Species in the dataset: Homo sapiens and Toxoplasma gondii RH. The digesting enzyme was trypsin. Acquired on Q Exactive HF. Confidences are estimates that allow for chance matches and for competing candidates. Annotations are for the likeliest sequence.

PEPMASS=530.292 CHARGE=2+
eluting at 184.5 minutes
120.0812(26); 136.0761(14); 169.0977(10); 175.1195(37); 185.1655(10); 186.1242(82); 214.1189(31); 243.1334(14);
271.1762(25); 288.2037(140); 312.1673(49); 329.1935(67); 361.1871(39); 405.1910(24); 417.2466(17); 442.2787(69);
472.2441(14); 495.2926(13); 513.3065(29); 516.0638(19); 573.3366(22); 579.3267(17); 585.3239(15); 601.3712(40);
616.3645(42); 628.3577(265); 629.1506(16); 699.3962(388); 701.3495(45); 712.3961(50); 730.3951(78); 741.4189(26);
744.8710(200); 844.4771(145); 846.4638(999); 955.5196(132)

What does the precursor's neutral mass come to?
The value is 1058.569 Da, the product of (m/z − 1.00728) and 2.

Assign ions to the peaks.
ion	m/z
immonium F	120.0812
y1	175.1195
a2	186.1242
b2	214.1189
y3-17	312.1673
y3	329.1935
b3	361.1871
internal-FAW	405.1910
y4	442.2787
y5	628.3577
y6	699.3962
y7	846.4638

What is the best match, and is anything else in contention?
NVFAWLPGR, 99%

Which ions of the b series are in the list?
b2 and b3.

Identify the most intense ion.
What appears at m/z 846.4638 is y7, namely the last 7 residues (FAWLPGR), charge 1+.

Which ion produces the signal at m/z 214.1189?
m/z 214.1189, ion b2, the first 2 residues (NV), charge 1+.

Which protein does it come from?
BOS complex subunit NCLN (BN1205_024450, A0A0F7UX60, Toxoplasma gondii), residues 320 to 328.